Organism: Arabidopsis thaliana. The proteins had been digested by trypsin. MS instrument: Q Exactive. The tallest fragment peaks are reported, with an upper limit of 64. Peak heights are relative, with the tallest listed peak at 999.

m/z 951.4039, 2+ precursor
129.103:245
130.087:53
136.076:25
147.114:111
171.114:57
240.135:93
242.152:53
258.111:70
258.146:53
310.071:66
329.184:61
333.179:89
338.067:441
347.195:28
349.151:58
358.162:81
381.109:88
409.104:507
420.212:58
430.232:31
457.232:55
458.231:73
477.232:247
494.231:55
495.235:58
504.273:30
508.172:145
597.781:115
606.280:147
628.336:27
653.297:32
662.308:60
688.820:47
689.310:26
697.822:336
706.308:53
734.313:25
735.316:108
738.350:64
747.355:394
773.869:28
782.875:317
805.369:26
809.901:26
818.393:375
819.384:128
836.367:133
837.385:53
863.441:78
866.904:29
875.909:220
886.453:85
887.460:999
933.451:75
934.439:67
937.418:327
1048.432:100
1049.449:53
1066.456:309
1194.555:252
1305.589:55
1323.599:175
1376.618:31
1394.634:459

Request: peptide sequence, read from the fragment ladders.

Neutral precursor mass: 1900.793 Da, from m/z 951.4039 at charge 2+.

y series, C-terminal end first, starting from the mass of water plus a proton (19.018):
y1 147.114: +128.096 = K
y? 333.179: +186.065 = a gap consistent with W, or A + D, or E + G
y? 420.212: +87.033 = S
y? 477.232: +57.020 = G
y? 606.280: +129.048 = E
y? 735.316: +129.036 = E
y? 836.367: +101.051 = T
y? 937.418: +101.051 = T
y? 1194.555: +257.137 = a gap consistent with E + K, or R + T
y? 1323.599: +129.044 = E
y? 1394.634: +71.035 = A
The gap from the last y ion to the whole peptide (MH+) is 507.17, which corresponds to an unresolved gap

Beginning at a proton (1.007), read the b ions from the N-terminus:
b? 338.067: +337.060 = an unresolved gap
b? 409.104: +71.037 = A
b? 508.172: +99.068 = V

Result: [337.060 Da]AVAE[257.137 Da]TTEEGS[186.065 Da]K, incomplete where a mass is shown.

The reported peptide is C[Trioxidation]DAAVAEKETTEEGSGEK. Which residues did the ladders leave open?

The gap of 337.060 is C[Trioxidation]DA, calculated 337.058.
The gap of 257.137 is KE, calculated 257.138.
The gap of 186.065 is GE, calculated 186.064.
The whole peptide comes to 1900.784 Da, against 1900.793 measured.

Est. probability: 0.90
Peak assignments:
y1-18 129.103
y1-17 130.087
y1 147.114
internal AV 171.114
internal AAV 242.152
internal DAA 258.111
y2-18 258.146
a3 310.071
internal AEK 329.184
y3 333.179
b3 338.067
a4 381.109
b4 409.104
y4 420.212
y5 477.232
b5 508.172
y11^2+ 597.781
y6 606.280
y12-18^2+ 653.297
y12^2+ 662.308
y13-18^2+ 688.820
y13-17^2+ 689.310
y13^2+ 697.822
y7 735.316
y14-18^2+ 738.350
y14^2+ 747.355
y15-18^2+ 773.869
y15^2+ 782.875
y16^2+ 818.393
y8 836.367
y17-18^2+ 866.904
y17^2+ 875.909
y9 937.418
b10-18 1048.432
y11 1194.555
y12-18 1305.589
y12 1323.599
y13-18 1376.618
y13 1394.634